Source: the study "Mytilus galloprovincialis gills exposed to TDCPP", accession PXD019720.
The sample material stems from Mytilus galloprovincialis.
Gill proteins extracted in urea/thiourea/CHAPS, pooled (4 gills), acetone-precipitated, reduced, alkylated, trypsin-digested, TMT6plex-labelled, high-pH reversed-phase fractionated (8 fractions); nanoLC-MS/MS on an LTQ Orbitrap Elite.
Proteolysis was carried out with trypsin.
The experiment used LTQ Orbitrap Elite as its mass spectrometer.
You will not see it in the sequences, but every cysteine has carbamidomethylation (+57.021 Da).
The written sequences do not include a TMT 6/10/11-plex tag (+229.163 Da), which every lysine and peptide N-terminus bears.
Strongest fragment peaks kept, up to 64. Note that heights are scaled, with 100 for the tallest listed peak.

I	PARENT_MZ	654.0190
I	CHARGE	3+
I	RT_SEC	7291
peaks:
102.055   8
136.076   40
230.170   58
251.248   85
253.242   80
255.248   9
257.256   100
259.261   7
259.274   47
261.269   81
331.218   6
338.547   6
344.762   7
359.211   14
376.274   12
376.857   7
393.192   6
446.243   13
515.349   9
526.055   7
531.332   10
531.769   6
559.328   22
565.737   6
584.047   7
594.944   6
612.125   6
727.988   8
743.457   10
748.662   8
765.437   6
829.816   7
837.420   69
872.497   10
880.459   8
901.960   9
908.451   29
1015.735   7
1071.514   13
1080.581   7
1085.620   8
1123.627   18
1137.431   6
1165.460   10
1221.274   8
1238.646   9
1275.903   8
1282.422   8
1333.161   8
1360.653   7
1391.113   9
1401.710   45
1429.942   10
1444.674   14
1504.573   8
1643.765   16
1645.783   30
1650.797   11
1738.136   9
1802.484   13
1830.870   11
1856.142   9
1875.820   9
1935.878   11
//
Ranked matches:
1. ESIYDAYEEVRK (99%)
Molecular formula: C82[13C]8H140N18[15N]2O28 | Theoretical neutral mass: 1959.0355 Da | Precursor error: -0.2 ppm | Bonds covered: 8 of 11 | Protein match: ADF-H domain-containing protein (MGAL_10B009277, A0A8B6CEA7) | Protein positions: 7-18 | Protein's organism: Mytilus galloprovincialis | Order not shown by the fragments: E8-R11
Annotated peaks: imm. E at 102.055, imm. Y at 136.076, cleaved tag at 230.170, a1 at 331.218, b1 at 359.211, y1 at 376.274, b2 at 446.243, y2-NH3 at 515.349, a3 at 531.332, b3 at 559.328, y4-NH3 at 743.457, b5 at 837.420, y5-NH3 at 872.497, a6 at 880.459, b6 at 908.451, b7 at 1071.514, y7 at 1123.627, y8 at 1238.646, y9 at 1401.710